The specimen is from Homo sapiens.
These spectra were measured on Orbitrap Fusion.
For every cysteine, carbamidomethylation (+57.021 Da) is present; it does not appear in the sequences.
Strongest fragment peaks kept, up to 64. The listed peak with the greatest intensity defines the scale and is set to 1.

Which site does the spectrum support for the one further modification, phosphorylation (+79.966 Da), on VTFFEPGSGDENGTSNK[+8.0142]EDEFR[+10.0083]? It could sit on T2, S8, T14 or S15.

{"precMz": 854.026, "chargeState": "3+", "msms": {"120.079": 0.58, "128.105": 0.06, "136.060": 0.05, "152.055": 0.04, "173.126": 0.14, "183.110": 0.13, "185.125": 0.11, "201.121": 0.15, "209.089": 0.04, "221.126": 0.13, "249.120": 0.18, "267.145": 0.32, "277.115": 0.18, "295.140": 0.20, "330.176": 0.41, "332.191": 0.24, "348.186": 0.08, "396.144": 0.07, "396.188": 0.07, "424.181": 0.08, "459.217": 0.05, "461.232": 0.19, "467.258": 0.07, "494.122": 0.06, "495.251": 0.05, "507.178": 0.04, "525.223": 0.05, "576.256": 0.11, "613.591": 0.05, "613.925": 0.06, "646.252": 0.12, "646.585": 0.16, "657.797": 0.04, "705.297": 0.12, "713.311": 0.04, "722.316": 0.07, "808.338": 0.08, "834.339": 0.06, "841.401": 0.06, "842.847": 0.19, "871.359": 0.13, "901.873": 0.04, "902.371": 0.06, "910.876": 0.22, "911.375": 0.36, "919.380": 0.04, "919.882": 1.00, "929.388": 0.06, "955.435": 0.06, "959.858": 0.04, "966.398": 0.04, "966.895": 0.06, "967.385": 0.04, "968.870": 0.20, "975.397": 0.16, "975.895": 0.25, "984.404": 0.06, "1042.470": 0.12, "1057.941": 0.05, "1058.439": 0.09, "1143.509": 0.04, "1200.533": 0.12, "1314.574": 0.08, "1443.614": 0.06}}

Looking at b2 at 201.121, b3 at 348.186 and y17++ at 968.870, the match is with S8, not with T2. A modification at S8 accounts for y14++ at 808.338, y10 at 1200.533 and y11 at 1314.574, whereas one at T14 does not. Putting the modification on S8 matches y8 at 1042.470, y10 at 1200.533 and y11 at 1314.574; putting it on S15 does not. The modified site is S8, giving VTFFEPGS[+79.9663]GDENGTSNK[+8.0142]EDEFR[+10.0083].

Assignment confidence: high, 99%
Fragment matches: 120.079 (immonium F), 330.176 (b3-H2O), 267.145 (internal FF-CO), 332.191 (y2), 295.140 (internal FF), 968.870 (y17++), 461.232 (y3), 842.847 (y15-H3PO4++), 277.115 (internal FE), 249.120 (internal TF), 201.121 (b2), 173.126 (a2), 183.110 (b2-H2O), 221.126 (internal TF-CO), 871.359 (y16-H3PO4++), 1042.470 (y8), 705.297 (y5), 1200.533 (y10), 576.256 (y4), 185.125 (y1), 1058.439 (y19-H3PO4++ iso1), 1314.574 (y11), 424.181 (internal FFE), 348.186 (b3), 808.338 (y14++), 467.258 (a4), 722.316 (y12++), 396.188 (internal TFF), 955.435 (y7), 841.401 (y6), 1443.614 (y12), 494.122 (internal PGS[+79.9663]GD), 525.223 (internal TFFE), 1057.941 (y19-H3PO4++), 495.251 (b4), 657.797 (y11++), 1143.509 (y9), 713.311 (y12-H2O++), 959.858 (y17-H2O++)